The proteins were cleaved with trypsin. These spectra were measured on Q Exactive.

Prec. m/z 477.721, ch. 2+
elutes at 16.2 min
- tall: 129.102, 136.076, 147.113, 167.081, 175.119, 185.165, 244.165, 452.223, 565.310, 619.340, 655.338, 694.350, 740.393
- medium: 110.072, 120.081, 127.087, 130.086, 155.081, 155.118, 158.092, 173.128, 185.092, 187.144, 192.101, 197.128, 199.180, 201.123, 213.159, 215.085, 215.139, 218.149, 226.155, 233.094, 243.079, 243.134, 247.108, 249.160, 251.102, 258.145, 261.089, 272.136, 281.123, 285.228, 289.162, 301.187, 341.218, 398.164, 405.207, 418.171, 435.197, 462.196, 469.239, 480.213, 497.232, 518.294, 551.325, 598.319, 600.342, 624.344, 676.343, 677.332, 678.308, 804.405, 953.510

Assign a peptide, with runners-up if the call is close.
EMEIYNR
Conf.: 99%

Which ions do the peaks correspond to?
175.119: y1
289.162: y2
452.223: y3
565.310: y4
694.350: y5
261.089: b2
158.092: y1-NH3
272.136: y2-NH3
435.197: y3-NH3
676.343: y5-H2O
677.332: y5-NH3
243.079: b2-H2O
233.094: a2
136.076: imm. Y

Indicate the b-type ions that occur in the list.
b2.